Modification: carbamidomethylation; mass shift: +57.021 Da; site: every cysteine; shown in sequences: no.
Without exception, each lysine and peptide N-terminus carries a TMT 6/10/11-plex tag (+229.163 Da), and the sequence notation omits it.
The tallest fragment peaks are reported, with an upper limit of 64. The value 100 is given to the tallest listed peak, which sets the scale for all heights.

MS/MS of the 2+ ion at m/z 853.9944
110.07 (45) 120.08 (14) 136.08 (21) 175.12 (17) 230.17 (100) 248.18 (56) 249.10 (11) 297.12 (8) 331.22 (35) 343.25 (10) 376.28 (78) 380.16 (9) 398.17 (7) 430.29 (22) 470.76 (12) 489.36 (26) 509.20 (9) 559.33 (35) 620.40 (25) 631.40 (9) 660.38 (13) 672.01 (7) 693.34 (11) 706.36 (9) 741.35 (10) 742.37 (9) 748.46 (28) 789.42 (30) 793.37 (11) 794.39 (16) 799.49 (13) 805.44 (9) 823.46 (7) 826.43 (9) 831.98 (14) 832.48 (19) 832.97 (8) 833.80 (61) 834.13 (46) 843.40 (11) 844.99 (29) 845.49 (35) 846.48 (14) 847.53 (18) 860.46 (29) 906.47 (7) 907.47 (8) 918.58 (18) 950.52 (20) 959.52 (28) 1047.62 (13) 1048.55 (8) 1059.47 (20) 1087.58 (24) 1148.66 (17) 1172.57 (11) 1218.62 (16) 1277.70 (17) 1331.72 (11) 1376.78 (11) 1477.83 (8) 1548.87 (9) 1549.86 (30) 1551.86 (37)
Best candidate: TVETEAVQMLK
Confidence: 0.99
Alternatives: none in contention
Elemental formula: C69[13C]8H133N15[15N]2O23S
Theoretical neutral mass: 1705.9690 Da
Mass error: +3.1 ppm
Intensity explained: 50%
Bonds covered: 10 of 10
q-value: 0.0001
Protein's organism: Rattus norvegicus
Order not shown by the fragments: none
Assigned peaks: 376.28 (y1), 489.36 (y2), 620.40 (y3), 748.46 (y4), 847.53 (y5), 918.58 (y6), 1047.62 (y7), 1148.66 (y8), 1277.70 (y9), 1376.78 (y10), 331.22 (b1), 430.29 (b2), 559.33 (b3), 660.38 (b4), 789.42 (b5), 860.46 (b6), 959.52 (b7), 1087.58 (b8), 1218.62 (b9), 1331.72 (b10), 844.99 (prec-H2O²⁺), 230.17 (whole tag), 845.49 (prec-H2O²⁺ isotope)

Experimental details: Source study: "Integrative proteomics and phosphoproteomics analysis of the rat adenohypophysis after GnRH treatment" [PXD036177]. Sample organism: Rattus norvegicus. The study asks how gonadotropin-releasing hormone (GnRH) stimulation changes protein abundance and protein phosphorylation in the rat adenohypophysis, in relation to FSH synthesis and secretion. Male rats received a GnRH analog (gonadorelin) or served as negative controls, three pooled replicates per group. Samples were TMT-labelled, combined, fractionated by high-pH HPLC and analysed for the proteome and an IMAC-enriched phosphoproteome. The protease here was trypsin. Instrument and fragmentation method: Q Exactive HF, HCD.